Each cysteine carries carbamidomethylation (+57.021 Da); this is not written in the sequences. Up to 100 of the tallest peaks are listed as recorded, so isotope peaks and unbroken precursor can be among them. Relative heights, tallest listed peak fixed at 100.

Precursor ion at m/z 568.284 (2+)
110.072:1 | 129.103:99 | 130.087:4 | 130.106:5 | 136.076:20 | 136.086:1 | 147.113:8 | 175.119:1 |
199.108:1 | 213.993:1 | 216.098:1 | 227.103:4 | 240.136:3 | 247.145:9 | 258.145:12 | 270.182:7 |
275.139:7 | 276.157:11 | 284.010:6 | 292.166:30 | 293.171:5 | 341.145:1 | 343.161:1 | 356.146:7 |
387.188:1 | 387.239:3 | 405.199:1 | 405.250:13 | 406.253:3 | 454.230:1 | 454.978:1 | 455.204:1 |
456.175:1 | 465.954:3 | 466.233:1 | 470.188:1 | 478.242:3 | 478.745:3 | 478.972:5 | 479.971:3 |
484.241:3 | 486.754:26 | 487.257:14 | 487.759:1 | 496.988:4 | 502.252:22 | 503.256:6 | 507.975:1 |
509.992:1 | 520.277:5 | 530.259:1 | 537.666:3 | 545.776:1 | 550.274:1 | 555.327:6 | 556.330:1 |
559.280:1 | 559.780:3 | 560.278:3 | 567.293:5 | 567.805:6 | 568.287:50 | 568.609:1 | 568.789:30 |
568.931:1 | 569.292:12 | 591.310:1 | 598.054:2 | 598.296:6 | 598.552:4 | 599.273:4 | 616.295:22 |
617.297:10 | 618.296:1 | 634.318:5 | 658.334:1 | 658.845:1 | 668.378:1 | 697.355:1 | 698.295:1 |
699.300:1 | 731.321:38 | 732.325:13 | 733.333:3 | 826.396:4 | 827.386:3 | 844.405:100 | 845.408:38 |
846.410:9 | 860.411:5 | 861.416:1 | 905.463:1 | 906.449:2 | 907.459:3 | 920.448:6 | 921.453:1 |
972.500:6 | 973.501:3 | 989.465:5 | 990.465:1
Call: YKIDNPEEK [firm, 99%]
Explained intensity: 85% | Protein match: Oncostatin-M-specific receptor subunit beta (OSMR, Q99650) | Residues: 689-697 | Order not fixed by the main ion series: none
Ion assignments:
* 129.103 = y1-H2O
* 130.087 = y1-NH3
* 130.106 = y1-H2O+i
* 136.076 = Imm-Y
* 147.113 = y1
* 199.108 = int. PE-CO
* 227.103 = int. PE
* 258.145 = y2-H2O
* 275.139 = b2-NH3
* 276.157 = y2
* 292.166 = b2
* 293.171 = b2+i
* 341.145 = int. NPE
* 343.161 = int. IDN
* 356.146 = int. PEE
* 387.188 = y3-H2O
* 387.239 = b3-H2O
* 405.199 = y3
* 405.250 = b3
* 406.253 = b3+i
* 456.175 = int. DNPE
* 470.188 = int. NPEE
* 478.242 = y8-NH3^2
* 478.745 = y8-NH3^2+i
* 484.241 = y4-H2O
* 486.754 = y8^2
* 487.257 = y8^2+i
* 487.759 = y8^2+2i
* 502.252 = y4
* 503.256 = y4+i
* 520.277 = b4
* 559.280 = precursor-H2O^2
* 568.287 = precursor^2
* 568.789 = precursor^2+i
* 569.292 = precursor^2+2i
* 599.273 = y5-NH3
* 616.295 = y5
* 617.297 = y5+i
* 618.296 = y5+2i
* 634.318 = b5
* 731.321 = y6
* 732.325 = y6+i
* 733.333 = y6+2i
* 826.396 = y7-H2O
* 827.386 = y7-NH3
* 844.405 = y7
* 845.408 = y7+i
* 846.410 = y7+2i
* 860.411 = b7
* 861.416 = b7+i
* 972.500 = y8
* 973.501 = y8+i
* 989.465 = b8
* 990.465 = b8+i

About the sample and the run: The sample was sourced from Homo sapiens. Proteolysis was carried out with trypsin. Fragmentation type: HCD.